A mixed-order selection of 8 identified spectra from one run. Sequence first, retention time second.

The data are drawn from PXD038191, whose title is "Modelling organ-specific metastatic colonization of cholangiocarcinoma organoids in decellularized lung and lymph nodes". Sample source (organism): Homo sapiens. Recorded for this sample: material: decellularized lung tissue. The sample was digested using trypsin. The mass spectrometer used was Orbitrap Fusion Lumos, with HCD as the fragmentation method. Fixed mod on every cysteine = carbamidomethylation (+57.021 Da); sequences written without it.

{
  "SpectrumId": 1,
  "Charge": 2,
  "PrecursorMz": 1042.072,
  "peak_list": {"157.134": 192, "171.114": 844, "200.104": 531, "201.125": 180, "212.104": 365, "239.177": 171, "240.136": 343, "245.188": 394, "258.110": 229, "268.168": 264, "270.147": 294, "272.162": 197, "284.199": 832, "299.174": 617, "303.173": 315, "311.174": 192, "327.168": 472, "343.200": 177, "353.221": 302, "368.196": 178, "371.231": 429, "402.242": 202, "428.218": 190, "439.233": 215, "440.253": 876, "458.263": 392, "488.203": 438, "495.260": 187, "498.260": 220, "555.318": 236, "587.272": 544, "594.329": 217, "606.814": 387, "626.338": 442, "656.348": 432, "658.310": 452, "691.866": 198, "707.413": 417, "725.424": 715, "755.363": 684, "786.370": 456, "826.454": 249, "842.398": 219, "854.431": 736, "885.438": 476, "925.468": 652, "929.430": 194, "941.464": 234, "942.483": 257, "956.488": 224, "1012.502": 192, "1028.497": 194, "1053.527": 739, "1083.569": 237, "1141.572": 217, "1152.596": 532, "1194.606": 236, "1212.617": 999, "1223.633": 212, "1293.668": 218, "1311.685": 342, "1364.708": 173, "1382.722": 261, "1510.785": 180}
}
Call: AVLSSPAVTEQEVAQVASAIL
Reliability: 99%
Ion assignments: 245.188 y2, 171.114 b2, 284.199 b3, 371.231 b4, 458.263 b5, 555.318 b6, 725.424 b8, 1083.569 b11, 1212.617 b12, 1311.685 b13, 1382.722 b14, 1510.785 b15, 353.221 b4-H2O, 440.253 b5-H2O, 707.413 b8-H2O, 1194.606 b12-H2O, 1293.668 b13-H2O, 1364.708 b14-H2O, 268.168 int. PAV, 272.162 int. AVT, 299.174 int. VAQ, 343.200 int. ASAI, 428.218 int. QEVA, 488.203 int. TEQE, 498.260 int. PAVTE
Recorded at 113.4 min

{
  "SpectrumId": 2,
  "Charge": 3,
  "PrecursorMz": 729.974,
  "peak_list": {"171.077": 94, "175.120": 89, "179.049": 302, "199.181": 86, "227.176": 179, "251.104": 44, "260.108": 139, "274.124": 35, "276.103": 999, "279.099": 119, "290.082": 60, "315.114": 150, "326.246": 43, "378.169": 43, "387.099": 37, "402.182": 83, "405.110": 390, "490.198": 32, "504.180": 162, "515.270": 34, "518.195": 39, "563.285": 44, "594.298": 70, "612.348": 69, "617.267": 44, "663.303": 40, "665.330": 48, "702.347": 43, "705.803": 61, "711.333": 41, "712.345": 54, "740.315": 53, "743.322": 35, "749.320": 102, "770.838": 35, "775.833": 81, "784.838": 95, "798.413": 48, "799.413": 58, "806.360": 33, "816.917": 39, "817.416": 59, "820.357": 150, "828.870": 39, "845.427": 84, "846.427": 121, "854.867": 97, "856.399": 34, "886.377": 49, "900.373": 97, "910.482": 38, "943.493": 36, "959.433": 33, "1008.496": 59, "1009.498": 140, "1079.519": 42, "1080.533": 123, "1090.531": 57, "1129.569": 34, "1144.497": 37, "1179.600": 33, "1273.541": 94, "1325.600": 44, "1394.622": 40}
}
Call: GPCPDGHFYLEHSAACLPC
Reliability: 99%
Ion assignments: 179.049 y1, 276.103 y2, 315.114 b3, 1144.497 b10, 1273.541 b11, 705.803 b12^2, 749.320 b13^2, 784.838 b14^2, 820.357 b15^2, 900.373 b16^2, 740.315 b13-H2O^2, 775.833 b14-H2O^2
Recorded at 70.2 min

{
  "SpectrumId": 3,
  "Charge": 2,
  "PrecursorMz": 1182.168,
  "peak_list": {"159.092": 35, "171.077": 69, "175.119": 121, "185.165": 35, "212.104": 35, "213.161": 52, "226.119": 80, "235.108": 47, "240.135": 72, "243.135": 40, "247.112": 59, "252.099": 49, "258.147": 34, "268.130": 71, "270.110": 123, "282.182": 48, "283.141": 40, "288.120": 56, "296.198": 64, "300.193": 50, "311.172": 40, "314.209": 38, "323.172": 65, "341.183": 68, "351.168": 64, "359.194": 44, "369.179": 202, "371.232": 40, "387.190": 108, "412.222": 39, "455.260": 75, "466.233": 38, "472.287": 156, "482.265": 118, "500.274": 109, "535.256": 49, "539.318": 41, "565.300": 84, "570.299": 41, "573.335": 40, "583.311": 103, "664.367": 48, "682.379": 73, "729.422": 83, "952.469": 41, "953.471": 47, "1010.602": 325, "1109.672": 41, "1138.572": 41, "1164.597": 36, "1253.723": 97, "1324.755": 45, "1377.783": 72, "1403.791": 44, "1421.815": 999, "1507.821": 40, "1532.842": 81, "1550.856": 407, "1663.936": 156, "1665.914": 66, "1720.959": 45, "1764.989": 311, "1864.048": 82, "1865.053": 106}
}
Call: EASVLVTIEPAGSVPALGVTPTVR
Reliability: 99%
Ion assignments: 175.119 y1, 472.287 y4, 573.335 y5, 729.422 y7, 1010.602 y10, 1109.672 y11, 1253.723 y13, 1324.755 y14, 1421.815 y15, 1550.856 y16, 1663.936 y17, 1764.989 y18, 1864.048 y19, 288.120 b3, 387.190 b4, 500.274 b5, 455.260 y4-NH3, 1403.791 y15-H2O, 1532.842 y16-H2O, 270.110 b3-H2O, 369.179 b4-H2O, 482.265 b5-H2O, 682.379 b7-H2O, 359.194 a4, 185.165 int. VL-CO, 213.161 int. VL, 226.119 int. PAG, 240.135 int. ASV-H2O, 243.135 int. IE, 258.147 int. ASV, 282.182 int. PAL, 296.198 int. LVT-H2O, 300.193 int. SVL, 314.209 int. LVT, 341.183 int. GSVP, 371.232 int. ASVL, 412.222 int. PAGSV, 539.318 int. PALGVT, 1865.053 y19 iso1
Recorded at 101.7 min

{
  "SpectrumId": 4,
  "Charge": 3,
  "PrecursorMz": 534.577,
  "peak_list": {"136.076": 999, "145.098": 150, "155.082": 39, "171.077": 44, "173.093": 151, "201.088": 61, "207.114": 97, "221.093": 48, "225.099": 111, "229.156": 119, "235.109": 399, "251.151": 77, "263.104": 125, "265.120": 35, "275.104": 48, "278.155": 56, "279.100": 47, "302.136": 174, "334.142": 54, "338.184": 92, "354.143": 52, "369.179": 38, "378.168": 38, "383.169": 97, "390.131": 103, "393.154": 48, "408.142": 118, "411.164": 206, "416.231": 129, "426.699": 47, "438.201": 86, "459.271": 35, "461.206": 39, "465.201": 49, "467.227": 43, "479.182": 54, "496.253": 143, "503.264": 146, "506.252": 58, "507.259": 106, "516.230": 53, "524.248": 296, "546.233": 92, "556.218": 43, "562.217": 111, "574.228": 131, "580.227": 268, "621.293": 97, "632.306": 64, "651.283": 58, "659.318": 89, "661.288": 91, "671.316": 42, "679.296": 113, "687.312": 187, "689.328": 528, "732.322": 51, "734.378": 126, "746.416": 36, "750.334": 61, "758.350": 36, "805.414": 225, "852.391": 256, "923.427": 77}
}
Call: TAEYDVAYGESHLF
Reliability: 99%
Ion assignments: 416.231 y3, 503.264 y4, 632.306 y5, 689.328 y6, 852.391 y7, 426.699 y7^2, 923.427 y8, 173.093 b2, 302.136 b3, 465.201 b4, 580.227 b5, 679.296 b6, 750.334 b7, 671.316 y6-H2O, 155.082 b2-H2O, 562.217 b5-H2O, 661.288 b6-H2O, 732.322 b7-H2O, 145.098 a2, 201.088 int. AE, 207.114 int. AY-CO, 221.093 int. YG, 225.099 int. SH, 235.109 int. AY, 251.151 int. HL, 279.100 int. YD, 338.184 int. SHL, 354.143 int. ESH, 378.168 int. YDV, 390.131 int. EYD-H2O, 408.142 int. EYD, 411.164 int. GESH, 467.227 int. ESHL, 479.182 int. AEYD, 136.076 imm. Y
Recorded at 83.3 min

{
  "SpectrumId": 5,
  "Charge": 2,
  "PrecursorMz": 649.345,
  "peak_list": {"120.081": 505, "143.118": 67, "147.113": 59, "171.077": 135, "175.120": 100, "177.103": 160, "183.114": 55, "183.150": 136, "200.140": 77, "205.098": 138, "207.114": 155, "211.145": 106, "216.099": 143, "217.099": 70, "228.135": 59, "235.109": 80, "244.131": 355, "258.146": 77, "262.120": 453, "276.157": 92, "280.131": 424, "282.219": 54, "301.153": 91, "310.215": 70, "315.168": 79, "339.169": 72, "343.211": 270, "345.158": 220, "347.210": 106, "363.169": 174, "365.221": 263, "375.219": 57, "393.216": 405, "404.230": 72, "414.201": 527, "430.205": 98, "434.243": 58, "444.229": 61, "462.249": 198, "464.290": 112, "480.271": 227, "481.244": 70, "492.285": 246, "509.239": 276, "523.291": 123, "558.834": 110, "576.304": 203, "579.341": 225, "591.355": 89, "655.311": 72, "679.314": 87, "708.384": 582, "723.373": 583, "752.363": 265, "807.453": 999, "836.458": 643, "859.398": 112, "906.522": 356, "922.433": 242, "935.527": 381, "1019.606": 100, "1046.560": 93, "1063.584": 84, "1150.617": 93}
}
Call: FSQVIFNSVEK
Reliability: 99%
Ion assignments: 147.113 y1, 276.157 y2, 576.304 y5, 723.373 y6, 836.458 y7, 935.527 y8, 1063.584 y9, 1150.617 y10, 235.109 b2, 363.169 b3, 258.146 y2-H2O, 1046.560 y9-NH3, 523.291 y9-H2O^2, 217.099 b2-H2O, 345.158 b3-H2O, 444.229 b4-H2O, 207.114 a2, 301.153 int. NSV, 315.168 int. SQV, 120.081 imm. F
Recorded at 68.0 min

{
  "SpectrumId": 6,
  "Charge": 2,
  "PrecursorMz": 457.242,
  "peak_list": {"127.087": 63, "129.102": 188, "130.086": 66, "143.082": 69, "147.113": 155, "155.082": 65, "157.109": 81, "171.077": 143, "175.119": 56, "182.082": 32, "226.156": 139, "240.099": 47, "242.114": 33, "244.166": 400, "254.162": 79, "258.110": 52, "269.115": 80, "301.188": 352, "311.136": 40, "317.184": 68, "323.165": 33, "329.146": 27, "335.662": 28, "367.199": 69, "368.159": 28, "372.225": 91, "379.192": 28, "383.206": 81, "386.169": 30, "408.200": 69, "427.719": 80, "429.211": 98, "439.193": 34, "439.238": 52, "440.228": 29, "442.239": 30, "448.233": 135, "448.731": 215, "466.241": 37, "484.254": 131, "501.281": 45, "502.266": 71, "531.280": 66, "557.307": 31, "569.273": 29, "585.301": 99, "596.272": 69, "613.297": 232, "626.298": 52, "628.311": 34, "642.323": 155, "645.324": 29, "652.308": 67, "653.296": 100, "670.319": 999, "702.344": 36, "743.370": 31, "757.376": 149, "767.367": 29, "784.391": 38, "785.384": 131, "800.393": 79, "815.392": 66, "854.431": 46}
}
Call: RPETQ[Deamidated]GPK
Reliability: 99%
Ion assignments: 147.113 y1, 244.166 y2, 301.188 y3, 531.280 y5, 757.376 y7, 379.192 y7^2, 254.162 b2, 383.206 b3, 484.254 b4, 613.297 b5, 670.319 b6, 335.662 b6^2, 767.367 b7, 129.102 y1-H2O, 130.086 y1-NH3, 226.156 y2-H2O, 466.241 b4-H2O, 596.272 b5-NH3, 652.308 b6-H2O, 653.296 b6-NH3, 585.301 a5, 642.323 a6, 448.233 precursor-H2O^2, 448.731 precursor-NH3^2, 127.087 int. GP-CO, 155.082 int. GP
Recorded at 10.7 min

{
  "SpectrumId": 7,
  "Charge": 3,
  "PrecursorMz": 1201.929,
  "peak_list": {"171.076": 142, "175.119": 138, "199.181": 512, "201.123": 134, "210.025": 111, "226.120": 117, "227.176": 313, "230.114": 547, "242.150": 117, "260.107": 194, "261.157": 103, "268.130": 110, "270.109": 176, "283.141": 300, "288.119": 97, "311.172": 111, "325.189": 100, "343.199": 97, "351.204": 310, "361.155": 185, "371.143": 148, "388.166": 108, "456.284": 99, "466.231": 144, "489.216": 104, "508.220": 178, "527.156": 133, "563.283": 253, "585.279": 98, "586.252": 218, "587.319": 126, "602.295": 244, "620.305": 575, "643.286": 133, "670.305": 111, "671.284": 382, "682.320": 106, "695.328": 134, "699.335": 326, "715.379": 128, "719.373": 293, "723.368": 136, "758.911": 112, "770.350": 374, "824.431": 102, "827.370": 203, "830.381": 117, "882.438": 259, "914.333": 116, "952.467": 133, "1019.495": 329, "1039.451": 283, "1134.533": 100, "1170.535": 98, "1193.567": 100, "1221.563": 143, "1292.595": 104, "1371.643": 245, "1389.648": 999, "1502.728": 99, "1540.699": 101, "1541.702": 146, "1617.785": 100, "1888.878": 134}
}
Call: LITQMQLSLAESEASLGNTNIPASDHYVGPN[Deamidated]GFK
Reliability: 98%
Ion assignments: 351.204 y3, 466.231 y4, 563.283 y5, 620.305 y6, 719.373 y7, 882.438 y8, 1019.495 y9, 1134.533 y10, 1221.563 y11, 1292.595 y12, 1389.648 y13, 695.328 y13^2, 1502.728 y14, 1888.878 y18, 227.176 b2, 456.284 b4, 587.319 b5, 715.379 b6, 1371.643 y13-H2O, 199.181 a2, 201.123 int. LS, 230.114 int. TQ, 242.150 int. QL, 260.107 int. QM, 270.109 int. GPN[Deamidated], 288.119 int. AES, 325.189 int. NIP, 343.199 int. ITQ, 361.155 int. TQM, 388.166 int. QMQ, 489.216 int. TQMQ, 508.220 int. PASDH, 671.284 int. PASDHY
Recorded at 98.1 min

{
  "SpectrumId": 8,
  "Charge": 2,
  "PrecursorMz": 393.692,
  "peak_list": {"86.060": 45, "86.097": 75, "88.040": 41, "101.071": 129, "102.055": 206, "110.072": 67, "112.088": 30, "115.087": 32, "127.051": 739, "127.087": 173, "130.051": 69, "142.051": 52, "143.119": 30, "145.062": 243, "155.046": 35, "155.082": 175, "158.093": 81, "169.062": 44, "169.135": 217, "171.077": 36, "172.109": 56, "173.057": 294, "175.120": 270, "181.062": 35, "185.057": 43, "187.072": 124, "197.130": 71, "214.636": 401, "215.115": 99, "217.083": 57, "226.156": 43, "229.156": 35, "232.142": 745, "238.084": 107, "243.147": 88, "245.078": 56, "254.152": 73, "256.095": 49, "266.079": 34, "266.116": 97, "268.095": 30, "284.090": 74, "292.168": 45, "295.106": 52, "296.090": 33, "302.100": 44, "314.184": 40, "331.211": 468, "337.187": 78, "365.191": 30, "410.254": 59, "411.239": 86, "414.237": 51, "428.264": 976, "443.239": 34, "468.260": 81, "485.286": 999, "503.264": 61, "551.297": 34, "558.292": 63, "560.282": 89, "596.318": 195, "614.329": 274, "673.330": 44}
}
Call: GDQ[Deamidated]GPVGR
Reliability: 99%
Ion assignments: 175.120 y1, 232.142 y2, 331.211 y3, 428.264 y4, 214.636 y4^2, 485.286 y5, 243.147 y5^2, 614.329 y6, 173.057 b2, 302.100 b3, 158.093 y1-NH3, 215.115 y2-NH3, 314.184 y3-NH3, 410.254 y4-H2O, 411.239 y4-NH3, 468.260 y5-NH3, 155.046 b2-H2O, 284.090 b3-H2O, 145.062 a2, 127.087 int. GP-CO, 155.082 int. GP, 169.135 int. PV-CO, 187.072 int. Q[Deamidated]G, 197.130 int. PV, 217.083 int. DQ[Deamidated]-CO, 245.078 int. DQ[Deamidated], 254.152 int. GPV, 88.040 imm. D, 112.088 imm. R-NH3
Recorded at 22.0 min